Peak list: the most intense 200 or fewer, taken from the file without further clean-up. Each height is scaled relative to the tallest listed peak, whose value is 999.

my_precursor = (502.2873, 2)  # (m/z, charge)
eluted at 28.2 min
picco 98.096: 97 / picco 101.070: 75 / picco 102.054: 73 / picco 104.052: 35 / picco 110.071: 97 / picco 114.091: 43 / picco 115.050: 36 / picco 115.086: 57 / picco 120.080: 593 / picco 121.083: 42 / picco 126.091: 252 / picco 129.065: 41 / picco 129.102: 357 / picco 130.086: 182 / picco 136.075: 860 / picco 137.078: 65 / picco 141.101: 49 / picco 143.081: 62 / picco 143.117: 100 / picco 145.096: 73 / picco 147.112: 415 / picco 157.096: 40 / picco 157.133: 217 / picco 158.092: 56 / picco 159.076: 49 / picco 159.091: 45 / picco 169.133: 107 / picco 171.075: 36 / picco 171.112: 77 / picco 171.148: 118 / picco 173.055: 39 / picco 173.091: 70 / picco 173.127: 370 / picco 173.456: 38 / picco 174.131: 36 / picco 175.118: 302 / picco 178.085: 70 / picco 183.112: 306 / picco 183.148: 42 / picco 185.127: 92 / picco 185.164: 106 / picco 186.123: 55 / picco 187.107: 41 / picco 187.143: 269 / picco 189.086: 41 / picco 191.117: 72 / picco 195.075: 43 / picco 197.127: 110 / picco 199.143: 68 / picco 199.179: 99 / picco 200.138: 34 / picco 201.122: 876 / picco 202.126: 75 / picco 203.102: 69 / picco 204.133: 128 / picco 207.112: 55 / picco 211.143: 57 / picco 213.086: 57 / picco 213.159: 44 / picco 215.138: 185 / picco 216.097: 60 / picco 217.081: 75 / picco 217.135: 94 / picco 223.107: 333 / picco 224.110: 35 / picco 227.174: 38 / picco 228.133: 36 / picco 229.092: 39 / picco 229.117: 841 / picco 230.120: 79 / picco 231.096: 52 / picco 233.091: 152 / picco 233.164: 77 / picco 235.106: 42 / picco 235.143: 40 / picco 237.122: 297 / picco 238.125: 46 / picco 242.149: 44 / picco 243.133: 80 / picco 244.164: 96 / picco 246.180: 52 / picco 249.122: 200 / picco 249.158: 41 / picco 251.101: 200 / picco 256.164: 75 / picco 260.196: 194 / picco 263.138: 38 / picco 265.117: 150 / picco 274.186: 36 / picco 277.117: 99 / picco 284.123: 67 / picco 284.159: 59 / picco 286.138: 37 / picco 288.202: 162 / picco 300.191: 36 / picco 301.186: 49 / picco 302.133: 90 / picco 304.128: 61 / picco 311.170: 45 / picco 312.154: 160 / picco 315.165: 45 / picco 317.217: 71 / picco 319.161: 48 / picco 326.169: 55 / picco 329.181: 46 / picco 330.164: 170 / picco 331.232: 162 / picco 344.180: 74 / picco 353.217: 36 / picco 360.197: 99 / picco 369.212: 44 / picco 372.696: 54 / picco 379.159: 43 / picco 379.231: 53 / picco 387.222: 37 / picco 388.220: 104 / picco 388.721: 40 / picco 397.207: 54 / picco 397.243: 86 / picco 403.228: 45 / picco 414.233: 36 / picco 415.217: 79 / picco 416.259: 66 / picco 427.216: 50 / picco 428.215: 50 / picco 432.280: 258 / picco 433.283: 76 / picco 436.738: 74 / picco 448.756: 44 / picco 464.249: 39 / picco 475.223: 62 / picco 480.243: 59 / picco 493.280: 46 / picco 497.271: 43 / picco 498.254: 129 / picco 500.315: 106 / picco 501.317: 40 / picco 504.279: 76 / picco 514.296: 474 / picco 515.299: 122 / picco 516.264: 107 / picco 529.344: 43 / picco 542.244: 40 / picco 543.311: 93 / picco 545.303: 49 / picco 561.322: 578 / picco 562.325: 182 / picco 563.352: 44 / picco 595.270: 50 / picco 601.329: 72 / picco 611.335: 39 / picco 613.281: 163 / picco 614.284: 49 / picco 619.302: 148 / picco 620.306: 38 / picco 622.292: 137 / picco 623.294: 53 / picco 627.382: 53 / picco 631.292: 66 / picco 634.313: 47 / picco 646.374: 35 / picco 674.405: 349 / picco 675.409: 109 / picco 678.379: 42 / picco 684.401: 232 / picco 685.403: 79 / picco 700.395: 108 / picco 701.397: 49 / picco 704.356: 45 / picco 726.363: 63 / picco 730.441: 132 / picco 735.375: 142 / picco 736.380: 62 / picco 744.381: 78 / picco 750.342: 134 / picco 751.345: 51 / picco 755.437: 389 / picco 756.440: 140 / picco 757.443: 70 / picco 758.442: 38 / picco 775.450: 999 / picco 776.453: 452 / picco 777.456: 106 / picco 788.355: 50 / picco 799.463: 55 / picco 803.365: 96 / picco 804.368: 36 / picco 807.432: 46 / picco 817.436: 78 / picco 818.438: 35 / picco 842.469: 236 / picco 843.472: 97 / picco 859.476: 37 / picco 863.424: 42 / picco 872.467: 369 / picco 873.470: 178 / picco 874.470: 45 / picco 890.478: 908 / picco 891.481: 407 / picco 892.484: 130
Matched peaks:
147.112 → y1 +K
260.196 → y2 +I
331.232 → y3 +A
432.280 → y4 +T
561.322 → y5 +E
674.405 → y6 +I
775.450 → y7 +T
890.478 → y8 +D
229.117 → b2 +ID
330.164 → b3 +T
129.102 → y1-18
130.086 → y1-17
543.311 → y5-18
872.467 → y8-18
436.738 → y8-18(2+)
312.154 → b3-18
726.363 → b7-18
201.122 → a2
493.280 → precursor-18(2+)
284.123 → int(ETA-18)
302.133 → int(ETA)
326.169 → int(TIE-18)
344.180 → int(TIE)
415.217 → int(IETA)
102.054 → immonium E
202.126 → a2+i
230.120 → b2+i
433.283 → y4+i
562.325 → y5+i
675.409 → y6+i
776.453 → y7+i
777.456 → y7+2i
873.470 → y8-18+i
874.470 → y8-18+2i
891.481 → y8+i
892.484 → y8+2i
Suggested sequence: IDTIETAIK
ID confidence: secure
Mods: none
Monoisotopic mass: 1002.5597 Da
Mass error: +0.3 ppm
Intensity explained: 38%
Cleavages seen: 8 of 8
Observed mass: 1002.560 Da

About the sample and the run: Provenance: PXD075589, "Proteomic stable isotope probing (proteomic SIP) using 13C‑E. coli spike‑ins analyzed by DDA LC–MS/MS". Benchmarking of proteomic stable isotope probing: peptides from E. coli grown with defined 13C enrichment (2%, 5%, 50%) were spiked into mouse fecal microbiome peptides at 10:1 or 100:1 ratios, in triplicate. The aim was to assess detection and atom% quantification of labeled peptides in a complex community background. Protein digestion was performed with trypsin. Which instrument and fragmentation? Orbitrap Fusion and HCD.